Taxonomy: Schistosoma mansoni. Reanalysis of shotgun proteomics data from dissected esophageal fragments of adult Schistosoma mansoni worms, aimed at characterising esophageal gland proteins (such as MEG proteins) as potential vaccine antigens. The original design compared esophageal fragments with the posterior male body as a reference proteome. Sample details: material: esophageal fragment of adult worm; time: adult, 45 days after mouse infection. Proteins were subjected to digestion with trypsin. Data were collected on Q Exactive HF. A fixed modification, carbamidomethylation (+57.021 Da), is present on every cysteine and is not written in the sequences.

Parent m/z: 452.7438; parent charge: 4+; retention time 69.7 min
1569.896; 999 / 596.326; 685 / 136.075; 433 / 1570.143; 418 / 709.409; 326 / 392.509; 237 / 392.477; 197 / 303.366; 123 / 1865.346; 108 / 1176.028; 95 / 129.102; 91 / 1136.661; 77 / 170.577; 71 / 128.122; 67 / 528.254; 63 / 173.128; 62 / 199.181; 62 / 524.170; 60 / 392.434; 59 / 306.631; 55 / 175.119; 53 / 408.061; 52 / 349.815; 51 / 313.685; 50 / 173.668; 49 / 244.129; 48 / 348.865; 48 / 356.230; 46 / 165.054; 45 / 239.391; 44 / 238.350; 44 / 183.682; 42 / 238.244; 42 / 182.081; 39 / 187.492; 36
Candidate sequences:
1. SGVYQHVSGALLGGHAVR - good, 90%
Modifications: none
Chemical formula: C79H126N26O23
Calculated monoisotopic mass: 1806.9489 Da
Mass error: -1.6 ppm
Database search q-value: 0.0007
Protein: Cathepsin B-like cysteine proteinase (cb2, Q95PM1)
Taxon: Schistosoma mansoni
Matched peaks: 136.075 imm. Y, 175.119 y1, 244.129 b3, 528.254 int VYQH, 596.326 y6, 709.409 y7, 1136.661 y12